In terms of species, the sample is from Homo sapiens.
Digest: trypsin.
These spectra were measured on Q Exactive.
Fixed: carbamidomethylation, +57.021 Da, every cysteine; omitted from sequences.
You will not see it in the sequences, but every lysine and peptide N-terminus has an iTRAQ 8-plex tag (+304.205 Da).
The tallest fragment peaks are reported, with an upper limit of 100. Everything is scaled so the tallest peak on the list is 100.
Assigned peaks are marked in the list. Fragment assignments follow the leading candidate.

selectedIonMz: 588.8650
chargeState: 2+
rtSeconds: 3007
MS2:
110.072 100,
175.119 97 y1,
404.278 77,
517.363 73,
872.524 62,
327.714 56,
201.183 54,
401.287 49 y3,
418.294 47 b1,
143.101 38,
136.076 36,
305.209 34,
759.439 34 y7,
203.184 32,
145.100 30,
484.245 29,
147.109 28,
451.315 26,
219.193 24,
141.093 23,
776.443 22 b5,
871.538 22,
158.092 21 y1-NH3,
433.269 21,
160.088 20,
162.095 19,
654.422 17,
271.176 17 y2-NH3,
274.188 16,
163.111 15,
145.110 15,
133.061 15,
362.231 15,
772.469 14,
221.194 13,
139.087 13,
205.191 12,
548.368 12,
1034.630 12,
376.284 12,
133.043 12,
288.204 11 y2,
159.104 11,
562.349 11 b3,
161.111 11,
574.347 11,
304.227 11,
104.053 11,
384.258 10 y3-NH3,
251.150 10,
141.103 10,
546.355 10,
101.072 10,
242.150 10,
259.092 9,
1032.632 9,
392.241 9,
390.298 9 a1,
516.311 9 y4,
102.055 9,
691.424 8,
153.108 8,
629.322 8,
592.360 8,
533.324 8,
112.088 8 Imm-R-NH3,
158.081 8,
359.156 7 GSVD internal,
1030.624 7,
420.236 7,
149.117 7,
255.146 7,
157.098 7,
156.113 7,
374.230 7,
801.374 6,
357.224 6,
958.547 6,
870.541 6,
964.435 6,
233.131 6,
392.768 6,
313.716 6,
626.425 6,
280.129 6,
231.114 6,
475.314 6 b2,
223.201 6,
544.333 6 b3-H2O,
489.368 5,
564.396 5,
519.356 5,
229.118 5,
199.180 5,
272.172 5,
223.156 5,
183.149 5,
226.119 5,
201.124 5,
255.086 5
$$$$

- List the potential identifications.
  IGSVDILR (prob. 0.99)

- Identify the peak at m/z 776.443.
  m/z 776.443 is identified as b5, representing the first 5 residues (IGSVD), charge 1+.

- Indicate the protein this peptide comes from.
  Protein-glutamine gamma-glutamyltransferase 2 (TGM2, P21980), residues 255 to 262.

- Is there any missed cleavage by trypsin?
  Zero.